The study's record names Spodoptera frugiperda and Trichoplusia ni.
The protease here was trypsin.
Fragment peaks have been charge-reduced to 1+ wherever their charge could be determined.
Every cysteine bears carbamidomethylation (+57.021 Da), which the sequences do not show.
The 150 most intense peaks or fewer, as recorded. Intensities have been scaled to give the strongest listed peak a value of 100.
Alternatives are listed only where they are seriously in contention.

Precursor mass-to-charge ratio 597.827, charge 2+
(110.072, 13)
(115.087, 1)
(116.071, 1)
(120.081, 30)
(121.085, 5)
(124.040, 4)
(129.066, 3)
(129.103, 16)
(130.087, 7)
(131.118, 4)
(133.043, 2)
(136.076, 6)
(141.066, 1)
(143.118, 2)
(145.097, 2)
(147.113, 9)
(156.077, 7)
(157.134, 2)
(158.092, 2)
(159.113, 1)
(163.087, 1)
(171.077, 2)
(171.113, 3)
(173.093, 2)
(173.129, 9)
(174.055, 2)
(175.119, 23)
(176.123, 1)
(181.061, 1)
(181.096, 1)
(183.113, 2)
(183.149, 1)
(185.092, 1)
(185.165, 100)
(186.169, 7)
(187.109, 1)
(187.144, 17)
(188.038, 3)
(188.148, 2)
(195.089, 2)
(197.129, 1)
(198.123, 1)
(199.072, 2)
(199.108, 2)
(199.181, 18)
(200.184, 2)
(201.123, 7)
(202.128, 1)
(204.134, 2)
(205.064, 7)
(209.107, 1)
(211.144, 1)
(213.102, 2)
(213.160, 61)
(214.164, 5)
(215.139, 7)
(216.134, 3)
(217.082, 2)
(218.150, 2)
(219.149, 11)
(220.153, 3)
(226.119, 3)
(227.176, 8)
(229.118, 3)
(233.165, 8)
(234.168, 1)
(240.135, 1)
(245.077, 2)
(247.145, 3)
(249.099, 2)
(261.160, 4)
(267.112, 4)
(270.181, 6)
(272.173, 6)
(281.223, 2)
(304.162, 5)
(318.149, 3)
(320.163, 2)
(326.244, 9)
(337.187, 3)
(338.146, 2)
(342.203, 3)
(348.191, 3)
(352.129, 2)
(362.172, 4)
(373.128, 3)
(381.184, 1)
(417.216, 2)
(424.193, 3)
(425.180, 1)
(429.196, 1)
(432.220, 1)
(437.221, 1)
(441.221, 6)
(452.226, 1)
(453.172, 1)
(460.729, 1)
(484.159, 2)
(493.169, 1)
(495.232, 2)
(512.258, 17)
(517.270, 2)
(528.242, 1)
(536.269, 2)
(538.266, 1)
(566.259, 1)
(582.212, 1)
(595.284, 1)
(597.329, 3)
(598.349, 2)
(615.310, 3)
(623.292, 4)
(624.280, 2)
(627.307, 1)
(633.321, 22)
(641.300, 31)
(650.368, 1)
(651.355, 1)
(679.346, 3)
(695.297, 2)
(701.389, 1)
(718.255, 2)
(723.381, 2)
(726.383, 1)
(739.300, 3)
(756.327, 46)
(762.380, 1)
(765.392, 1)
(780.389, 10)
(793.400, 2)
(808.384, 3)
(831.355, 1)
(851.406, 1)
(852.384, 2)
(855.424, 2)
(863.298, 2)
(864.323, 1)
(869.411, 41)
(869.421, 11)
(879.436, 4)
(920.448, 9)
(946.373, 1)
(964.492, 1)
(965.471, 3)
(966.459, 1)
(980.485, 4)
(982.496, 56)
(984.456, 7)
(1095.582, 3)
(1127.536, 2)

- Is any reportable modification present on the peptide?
  No.

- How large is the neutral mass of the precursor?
  In daltons, 1193.639, from (m/z − 1.00728) × 2.

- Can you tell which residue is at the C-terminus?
  Arginine (R).

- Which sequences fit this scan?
  VILLDEAHER (prob. 0.99)

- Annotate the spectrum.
  185.165 = a2+ | 213.160 = b2+ | 982.496 = y8+ | 756.327 = y6+ | 869.411 = y7+ | 641.300 = y5+ | 175.119 = y1+ | 199.181 = internal IL-CO | 512.258 = y4+ | 110.072 = immonium H | 326.244 = b3+ | 227.176 = internal IL | 186.169 = a2+ 13C | 201.123 = internal LD-CO | 441.221 = y3+ | 304.162 = y2+ | 214.164 = b2+ 13C | 623.292 = y5-H2O+ | 739.300 = y6-NH3+ | 424.193 = y3-NH3+ | 1095.582 = y9+ | 229.118 = internal LD | 965.471 = y8-NH3+ | 342.203 = internal LLD | 624.280 = y5-NH3+ | 852.384 = y7-NH3+ | 495.232 = y4-NH3+ | 338.146 = internal EAH | 158.092 = y1-NH3+ | 200.184 = internal IL-CO 13C | 217.082 = internal DE-CO | 245.077 = internal DE | 453.172 = internal DEAH | 429.196 = internal LDEA | 964.492 = y8-H2O+ | 176.123 = y1+ 13C | 851.406 = y7-H2O+ | 202.128 = internal LD-CO 13C

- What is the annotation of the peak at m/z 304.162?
  m/z 304.162 is y2+: the last 2 residues (ER), charge 1+.

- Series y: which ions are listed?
  y1, y2, y3, y4, y5, y6, y7, y8 and y9.